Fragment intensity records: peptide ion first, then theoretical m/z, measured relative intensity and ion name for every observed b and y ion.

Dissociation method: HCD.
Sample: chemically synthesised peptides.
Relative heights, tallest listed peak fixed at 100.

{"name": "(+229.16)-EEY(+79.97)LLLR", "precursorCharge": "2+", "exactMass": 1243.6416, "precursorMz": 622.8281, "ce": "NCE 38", "moz": [175.119, 288.203, 359.213, 401.287, 488.255, 514.371, 731.285, 757.401, 844.369, 886.443, 957.453, 1070.537], "abundance": [100, 22, 17, 6, 19, 4, 26, 8, 42, 8, 36, 13], "label": ["y1", "y2", "b1", "y3", "b2", "y4", "b3", "y5", "b4", "y6", "b5", "b6"]}

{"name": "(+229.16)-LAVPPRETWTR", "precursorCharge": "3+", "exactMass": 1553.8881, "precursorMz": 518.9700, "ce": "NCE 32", "moz": [175.119, 276.167, 343.254, 414.291, 432.287, 462.246, 496.808, 513.360, 521.775, 547.332, 563.294, 571.309, 606.828, 640.372, 690.896, 692.336], "abundance": [73, 5, 23, 51, 18, 6, 10, 100, 19, 16, 17, 9, 34, 41, 43, 23], "label": ["y1", "y2", "b1", "b2", "b6²⁺", "y3", "b7²⁺", "b3", "y8²⁺", "b8²⁺", "y4", "y9²⁺", "y10²⁺", "b9²⁺", "b10²⁺", "y5"]}

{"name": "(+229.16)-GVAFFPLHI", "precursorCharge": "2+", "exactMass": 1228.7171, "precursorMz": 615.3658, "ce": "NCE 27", "moz": [269.161, 382.245, 386.260, 457.297, 479.298, 549.819, 604.366, 626.366, 751.434, 848.487, 961.571], "abundance": [100, 3, 3, 5, 23, 79, 17, 3, 34, 3, 46], "label": ["y2", "y3", "b2", "b3", "y4", "b8²⁺", "b4", "y5", "b5", "b6", "b7"]}

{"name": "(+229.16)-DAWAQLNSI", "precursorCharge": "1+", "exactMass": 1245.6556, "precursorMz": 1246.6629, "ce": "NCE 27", "moz": [345.197, 416.234, 574.320, 602.314, 645.357, 673.351, 801.409, 831.436, 902.473, 914.493, 1028.536, 1115.568], "abundance": [18, 20, 11, 52, 8, 59, 100, 3, 3, 79, 50, 32], "label": ["b1", "b2", "y5", "b3", "y6", "b4", "b5", "y7", "y8", "b6", "b7", "b8"]}

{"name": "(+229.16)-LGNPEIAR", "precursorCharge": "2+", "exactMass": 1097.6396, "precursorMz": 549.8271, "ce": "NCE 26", "moz": [175.119, 246.156, 343.254, 359.240, 400.276, 514.319, 585.336, 699.378, 740.414, 756.400, 853.498, 924.535], "abundance": [100, 7, 47, 92, 9, 51, 24, 5, 79, 36, 30, 39], "label": ["y1", "y2", "b1", "y3", "b2", "b3", "y5", "y6", "b5", "y7", "b6", "b7"]}

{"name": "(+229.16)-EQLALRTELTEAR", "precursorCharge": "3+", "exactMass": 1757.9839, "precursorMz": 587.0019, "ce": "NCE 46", "moz": [175.119, 246.156, 359.213, 375.199, 470.793, 476.246, 487.271, 521.316, 544.807, 580.325, 585.838, 589.330, 600.355, 636.867, 642.380, 671.393, 692.904, 700.896, 718.373, 757.425, 784.477, 819.421], "abundance": [83, 100, 39, 6, 6, 12, 91, 3, 1, 1, 24, 18, 51, 1, 5, 45, 3, 2, 9, 3, 12, 15], "label": ["y1", "y2", "b1", "y3", "b6²⁺", "y4", "b2", "b7²⁺", "y9²⁺", "y10²⁺", "b8²⁺", "y5", "b3", "y11²⁺", "b9²⁺", "b4", "b10²⁺", "y12²⁺", "y6", "b11²⁺", "b5", "y7"]}

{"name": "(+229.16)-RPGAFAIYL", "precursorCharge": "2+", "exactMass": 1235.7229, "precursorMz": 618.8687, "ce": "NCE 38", "moz": [132.102, 295.165, 306.195, 379.729, 386.271, 415.248, 471.790, 553.321, 611.383, 758.451, 829.488, 942.572, 1105.636], "abundance": [7, 43, 3, 23, 12, 100, 56, 15, 1, 5, 25, 14, 1], "label": ["y1", "y2", "b4²⁺", "b5²⁺", "b1", "b6²⁺", "b7²⁺", "b8²⁺", "b4", "b5", "b6", "b7", "b8"]}

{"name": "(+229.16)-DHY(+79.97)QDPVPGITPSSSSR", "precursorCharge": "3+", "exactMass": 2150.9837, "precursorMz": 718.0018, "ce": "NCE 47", "moz": [175.119, 241.632, 262.151, 345.197, 349.183, 363.147, 427.176, 436.215, 482.256, 484.689, 523.247, 533.216, 620.300, 721.348, 725.286, 834.432, 853.344, 891.453, 968.371, 988.506], "abundance": [32, 19, 6, 62, 4, 36, 40, 8, 100, 95, 8, 2, 45, 13, 25, 3, 9, 14, 30, 46], "label": ["y1", "b2²⁺", "y2", "b1", "y3", "b3²⁺", "b4²⁺", "y4", "b2", "b5²⁺", "y5", "b6²⁺", "y6", "y7", "b3", "y8", "b4", "y9", "b5", "y10"]}

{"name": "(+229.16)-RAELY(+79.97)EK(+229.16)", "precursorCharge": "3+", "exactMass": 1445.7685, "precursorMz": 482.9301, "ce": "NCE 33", "moz": [193.639, 229.158, 293.679, 350.221, 376.276, 471.736, 505.318, 536.257, 586.351, 748.348, 861.432], "abundance": [5, 4, 100, 13, 45, 14, 34, 8, 4, 31, 28], "label": ["b1²⁺", "b2²⁺", "b3²⁺", "b4²⁺", "y1", "b5²⁺", "y2", "b6²⁺", "b3", "y3", "y4"]}

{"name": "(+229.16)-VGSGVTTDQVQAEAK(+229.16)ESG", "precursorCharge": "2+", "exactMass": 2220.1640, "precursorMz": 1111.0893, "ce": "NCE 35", "moz": [329.239, 386.260, 473.292, 530.314, 629.382, 649.372, 720.409, 730.430, 831.477, 849.452, 920.489, 946.504, 965.536, 1030.057, 1048.547, 1073.573, 1074.563, 1147.616, 1173.631, 1275.674, 1301.690, 1372.727, 1390.701, 1491.749, 1501.770, 1572.807, 1592.797, 1748.886, 1892.940], "abundance": [63, 27, 30, 50, 57, 47, 70, 30, 17, 37, 47, 100, 43, 30, 40, 13, 37, 20, 30, 40, 23, 10, 13, 13, 13, 3, 17, 3, 7], "label": ["b1", "b2", "b3", "b4", "b5", "y4", "y5", "b6", "b7", "y6", "y7", "b8", "b15²⁺", "b16²⁺", "y8", "b17²⁺", "b9", "y9", "b10", "y10", "b11", "b12", "y11", "y12", "b13", "b14", "y13", "y15", "y17"]}